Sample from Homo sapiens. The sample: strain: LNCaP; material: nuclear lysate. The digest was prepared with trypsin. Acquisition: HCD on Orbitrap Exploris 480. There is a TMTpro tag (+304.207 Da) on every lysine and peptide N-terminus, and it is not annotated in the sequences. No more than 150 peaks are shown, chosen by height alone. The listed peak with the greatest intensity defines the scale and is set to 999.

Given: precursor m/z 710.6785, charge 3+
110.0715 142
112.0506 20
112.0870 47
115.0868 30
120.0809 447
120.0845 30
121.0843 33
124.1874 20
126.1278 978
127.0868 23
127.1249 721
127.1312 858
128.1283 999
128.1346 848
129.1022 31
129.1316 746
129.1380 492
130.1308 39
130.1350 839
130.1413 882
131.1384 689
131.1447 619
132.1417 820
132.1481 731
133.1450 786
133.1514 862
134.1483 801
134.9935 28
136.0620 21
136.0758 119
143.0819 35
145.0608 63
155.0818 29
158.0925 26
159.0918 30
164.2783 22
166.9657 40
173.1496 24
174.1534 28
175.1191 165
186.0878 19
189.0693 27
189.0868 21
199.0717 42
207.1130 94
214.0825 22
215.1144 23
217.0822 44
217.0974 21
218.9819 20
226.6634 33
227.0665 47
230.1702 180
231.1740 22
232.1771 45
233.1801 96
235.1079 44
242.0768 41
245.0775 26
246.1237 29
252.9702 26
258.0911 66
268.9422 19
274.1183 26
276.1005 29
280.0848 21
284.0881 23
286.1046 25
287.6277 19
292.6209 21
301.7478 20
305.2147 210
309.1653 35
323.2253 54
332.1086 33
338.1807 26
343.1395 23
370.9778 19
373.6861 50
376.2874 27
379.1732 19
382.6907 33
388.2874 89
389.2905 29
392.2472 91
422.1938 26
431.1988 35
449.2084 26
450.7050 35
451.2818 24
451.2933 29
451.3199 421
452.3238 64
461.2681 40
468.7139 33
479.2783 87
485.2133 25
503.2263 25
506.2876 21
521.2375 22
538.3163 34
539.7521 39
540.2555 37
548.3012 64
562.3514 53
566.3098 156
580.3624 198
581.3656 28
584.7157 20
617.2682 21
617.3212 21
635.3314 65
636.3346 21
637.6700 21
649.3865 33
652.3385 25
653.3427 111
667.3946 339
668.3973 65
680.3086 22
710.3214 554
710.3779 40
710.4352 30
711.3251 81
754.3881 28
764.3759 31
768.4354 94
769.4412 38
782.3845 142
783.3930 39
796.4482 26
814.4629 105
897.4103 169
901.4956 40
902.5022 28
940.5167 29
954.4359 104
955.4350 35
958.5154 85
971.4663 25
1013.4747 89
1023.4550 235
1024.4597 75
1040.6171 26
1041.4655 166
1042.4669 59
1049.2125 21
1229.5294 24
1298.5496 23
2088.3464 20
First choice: SSSSEDGSMGSFSEK
Match confidence: 0.99
Not ruled out: none in contention
Molecular formula: C75[13C]14H142N18[15N]4O35S | Calculated mass: 2129.0080 Da | Precursor mass error: +2.7 ppm | Explained intensity: 83% | Backbone bonds with an ion: 14 of 14 | From protein: ER membrane protein complex subunit 1 (EMC1, Q8N766) | Location: 345-359 | Stretches of unproven order: none
Annotated peaks: 451.3199 is y1 | 580.3624 is y2 | 667.3946 is y3 | 814.4629 is y4 | 901.4956 is y5 | 958.5154 is y6 | 392.2472 is b1 | 479.2783 is b2 | 566.3098 is b3 | 653.3427 is b4 | 782.3845 is b5 | 897.4103 is b6 | 954.4359 is b7 | 1041.4655 is b8 | 1229.5294 is b10 | 562.3514 is y2-H2O | 649.3865 is y3-H2O | 796.4482 is y4-H2O | 461.2681 is b2-H2O | 548.3012 is b3-H2O | 635.3314 is b4-H2O | 764.3759 is b5-H2O | 1023.4550 is b8-H2O | 1298.5496 is b11-H2O | 451.2818 is a2 | 538.3163 is a3 | 754.3881 is a5 | 1013.4747 is a8 | 145.0608 is internal GS | 189.0693 is internal MG | 189.0868 is internal SE-CO | 199.0717 is internal SE-H2O | 207.1130 is internal SF-CO | 217.0822 is internal SE | 217.0974 is internal SF-H2O | 227.0665 is internal ED-H2O | 235.1079 is internal SF | 245.0775 is internal ED | 258.0911 is internal GSM-H2O | 276.1005 is internal GSM | 332.1086 is internal SED | 120.0809 is immonium F | 305.2147 is intact tag | 126.1278 is reporter ion | 127.1249 is reporter ion | 127.1312 is reporter ion | 128.1283 is reporter ion | 128.1346 is reporter ion | 129.1316 is reporter ion | 129.1380 is reporter ion | 130.1308 is reporter ion | 130.1350 is reporter ion | 130.1413 is reporter ion | 131.1384 is reporter ion | 131.1447 is reporter ion | 132.1417 is reporter ion | 132.1481 is reporter ion | 133.1450 is reporter ion | 133.1514 is reporter ion | 134.1483 is reporter ion | 121.0843 is immonium F iso1 | 452.3238 is y1 iso1 | 581.3656 is y2 iso1 | 636.3346 is b4-H2O iso1 | 668.3973 is y3 iso1 | 783.3930 is b5 iso1 | 902.5022 is y5 iso1 | 955.4350 is b7 iso1 | 1024.4597 is b8-H2O iso1 | 1042.4669 is b8 iso1